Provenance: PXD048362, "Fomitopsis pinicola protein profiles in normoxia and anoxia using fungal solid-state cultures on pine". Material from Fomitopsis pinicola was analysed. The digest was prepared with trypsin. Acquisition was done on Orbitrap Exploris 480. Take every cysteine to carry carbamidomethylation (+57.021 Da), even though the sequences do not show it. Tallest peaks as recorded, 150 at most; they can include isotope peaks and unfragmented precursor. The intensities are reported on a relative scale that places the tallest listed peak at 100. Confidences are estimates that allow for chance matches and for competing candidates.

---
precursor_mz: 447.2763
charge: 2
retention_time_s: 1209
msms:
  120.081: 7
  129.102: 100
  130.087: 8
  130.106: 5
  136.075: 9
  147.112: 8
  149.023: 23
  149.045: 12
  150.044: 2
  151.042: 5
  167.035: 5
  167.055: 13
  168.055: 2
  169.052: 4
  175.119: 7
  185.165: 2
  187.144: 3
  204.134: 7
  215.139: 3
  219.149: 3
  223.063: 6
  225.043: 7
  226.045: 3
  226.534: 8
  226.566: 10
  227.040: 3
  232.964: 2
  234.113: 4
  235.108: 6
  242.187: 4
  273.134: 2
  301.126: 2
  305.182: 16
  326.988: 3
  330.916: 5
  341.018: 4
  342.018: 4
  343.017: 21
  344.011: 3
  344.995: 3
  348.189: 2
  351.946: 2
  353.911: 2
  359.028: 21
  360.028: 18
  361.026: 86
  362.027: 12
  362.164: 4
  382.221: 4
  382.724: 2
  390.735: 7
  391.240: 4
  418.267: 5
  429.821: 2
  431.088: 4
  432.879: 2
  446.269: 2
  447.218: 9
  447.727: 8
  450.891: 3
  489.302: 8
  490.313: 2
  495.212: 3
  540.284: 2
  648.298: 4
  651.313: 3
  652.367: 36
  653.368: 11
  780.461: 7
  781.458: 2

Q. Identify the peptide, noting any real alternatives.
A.
1) LKYALTGK (confidence 99%)

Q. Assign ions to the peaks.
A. 129.102 (y1-H2O), 130.087 (y1-NH3), 130.106 (y1-H2O M+1), 136.075 (immonium Y), 147.112 (y1), 204.134 (y2), 242.187 (b2), 305.182 (y3), 348.189 (YAL internal), 382.221 (y7-NH3 2+), 382.724 (y7-NH3 2+ M+1), 390.735 (y7 2+), 391.240 (y7 2+ M+1), 418.267 (y4), 489.302 (y5), 652.367 (y6), 653.368 (y6 M+1), 780.461 (y7), 781.458 (y7 M+1)

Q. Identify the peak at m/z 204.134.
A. m/z 204.134 is labelled y2, which refers to the last 2 residues (GK), charge 1+.

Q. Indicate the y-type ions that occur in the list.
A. y1, y2, y3, y4, y5, y6 and y7.

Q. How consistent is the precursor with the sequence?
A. The mass error is -0.2 ppm, as the calculated m/z is 447.2764.